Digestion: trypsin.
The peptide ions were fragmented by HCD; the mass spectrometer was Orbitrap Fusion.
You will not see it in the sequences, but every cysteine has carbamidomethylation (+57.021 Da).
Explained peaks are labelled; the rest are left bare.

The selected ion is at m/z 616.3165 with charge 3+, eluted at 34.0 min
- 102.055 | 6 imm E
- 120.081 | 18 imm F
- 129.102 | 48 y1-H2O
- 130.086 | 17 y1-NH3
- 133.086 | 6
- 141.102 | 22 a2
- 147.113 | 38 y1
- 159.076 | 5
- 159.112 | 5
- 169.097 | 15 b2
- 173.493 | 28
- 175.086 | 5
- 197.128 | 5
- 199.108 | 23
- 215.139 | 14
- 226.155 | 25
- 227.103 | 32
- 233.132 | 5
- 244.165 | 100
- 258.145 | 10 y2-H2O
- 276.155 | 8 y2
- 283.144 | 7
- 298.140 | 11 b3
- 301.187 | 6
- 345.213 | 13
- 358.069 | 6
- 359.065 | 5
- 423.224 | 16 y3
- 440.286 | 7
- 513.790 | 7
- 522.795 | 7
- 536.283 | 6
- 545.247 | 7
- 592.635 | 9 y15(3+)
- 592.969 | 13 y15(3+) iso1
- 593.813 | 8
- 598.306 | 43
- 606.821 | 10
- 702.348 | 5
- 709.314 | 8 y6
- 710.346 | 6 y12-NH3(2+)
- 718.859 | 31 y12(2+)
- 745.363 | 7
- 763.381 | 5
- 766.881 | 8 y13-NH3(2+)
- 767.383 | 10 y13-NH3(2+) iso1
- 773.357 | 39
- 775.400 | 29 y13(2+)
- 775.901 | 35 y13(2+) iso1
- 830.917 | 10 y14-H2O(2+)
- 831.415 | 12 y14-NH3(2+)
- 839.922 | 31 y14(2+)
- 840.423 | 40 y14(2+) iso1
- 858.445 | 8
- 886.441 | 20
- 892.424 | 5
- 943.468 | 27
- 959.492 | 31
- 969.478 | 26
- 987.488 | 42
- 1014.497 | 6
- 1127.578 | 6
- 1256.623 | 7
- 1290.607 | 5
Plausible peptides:
  APEISIRENKGNDFEK	90%
Modified residues: none | Mass error: +3.0 ppm | Bonds covered: 8 of 15 | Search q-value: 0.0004